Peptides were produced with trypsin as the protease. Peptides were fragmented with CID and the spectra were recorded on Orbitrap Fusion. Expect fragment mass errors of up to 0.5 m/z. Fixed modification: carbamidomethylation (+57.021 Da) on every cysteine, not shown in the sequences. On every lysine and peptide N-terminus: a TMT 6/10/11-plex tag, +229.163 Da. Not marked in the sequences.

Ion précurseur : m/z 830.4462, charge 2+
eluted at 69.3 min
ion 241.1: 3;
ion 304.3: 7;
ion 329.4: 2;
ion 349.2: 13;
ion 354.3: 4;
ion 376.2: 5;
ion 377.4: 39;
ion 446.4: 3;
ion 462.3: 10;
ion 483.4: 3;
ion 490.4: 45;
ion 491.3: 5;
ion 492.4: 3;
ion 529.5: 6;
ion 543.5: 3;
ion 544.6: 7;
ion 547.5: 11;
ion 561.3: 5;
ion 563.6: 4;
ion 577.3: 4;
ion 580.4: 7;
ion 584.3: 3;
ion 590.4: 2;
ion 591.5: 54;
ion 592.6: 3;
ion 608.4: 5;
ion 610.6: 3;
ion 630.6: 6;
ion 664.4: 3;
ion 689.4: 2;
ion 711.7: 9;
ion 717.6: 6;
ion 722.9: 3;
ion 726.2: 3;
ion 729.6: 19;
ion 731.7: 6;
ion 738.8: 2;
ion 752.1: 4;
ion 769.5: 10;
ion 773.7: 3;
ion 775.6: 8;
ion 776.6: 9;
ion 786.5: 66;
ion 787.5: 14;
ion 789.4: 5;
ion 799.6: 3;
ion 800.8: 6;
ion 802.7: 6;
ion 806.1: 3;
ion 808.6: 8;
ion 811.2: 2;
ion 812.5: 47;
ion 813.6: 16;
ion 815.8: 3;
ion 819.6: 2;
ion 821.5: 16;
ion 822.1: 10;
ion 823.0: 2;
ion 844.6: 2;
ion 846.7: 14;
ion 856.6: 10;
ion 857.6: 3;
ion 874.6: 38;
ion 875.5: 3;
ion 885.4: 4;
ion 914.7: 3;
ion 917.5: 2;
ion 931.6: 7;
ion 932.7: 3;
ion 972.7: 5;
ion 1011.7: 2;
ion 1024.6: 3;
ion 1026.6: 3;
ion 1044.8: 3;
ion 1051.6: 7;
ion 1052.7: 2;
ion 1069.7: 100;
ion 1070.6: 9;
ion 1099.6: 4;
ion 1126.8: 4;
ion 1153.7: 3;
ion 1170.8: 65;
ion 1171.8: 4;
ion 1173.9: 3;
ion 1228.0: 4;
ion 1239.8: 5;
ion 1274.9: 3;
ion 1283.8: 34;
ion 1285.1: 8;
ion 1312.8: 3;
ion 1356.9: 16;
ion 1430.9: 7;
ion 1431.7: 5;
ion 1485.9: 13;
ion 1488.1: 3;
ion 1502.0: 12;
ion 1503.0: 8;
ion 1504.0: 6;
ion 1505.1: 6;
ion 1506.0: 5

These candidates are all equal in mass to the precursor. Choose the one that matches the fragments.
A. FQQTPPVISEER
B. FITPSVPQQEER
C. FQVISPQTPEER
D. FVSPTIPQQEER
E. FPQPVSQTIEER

B: FITPSVPQQEER. Ion matches (b and y): 6 for A, 18 for B, 8 for C, 13 for D and 9 for E.

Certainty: 99%
Fragment ions:
| m/z | ion |
|---|---|
| 304.3 | y2 |
| 561.3 | y4 |
| 689.4 | y5 |
| 786.5 | y6 |
| 972.7 | y8 |
| 1069.7 | y9 |
| 1170.8 | y10 |
| 1283.8 | y11 |
| 377.4 | b1 |
| 490.4 | b2 |
| 591.5 | b3 |
| 775.6 | b5 |
| 874.6 | b6 |
| 1228.0 | b9 |
| 1356.9 | b10 |
| 1485.9 | b11 |
| 543.5 | y4-H2O |
| 769.5 | y6-NH3 |
| 1051.6 | y9-H2O |
| 1153.7 | y10-NH3 |
| 856.6 | b6-H2O |
| 349.2 | a1 |
| 563.6 | a3 |
| 846.7 | a6 |
| 821.5 | p-H2O 2+ |
| 491.3 | b2 13C |
| 592.6 | b3 13C |
| 787.5 | y6 13C |
| 857.6 | b6-H2O 13C |
| 875.5 | b6 13C |
| 1070.6 | y9 13C |
| 1171.8 | y10 13C |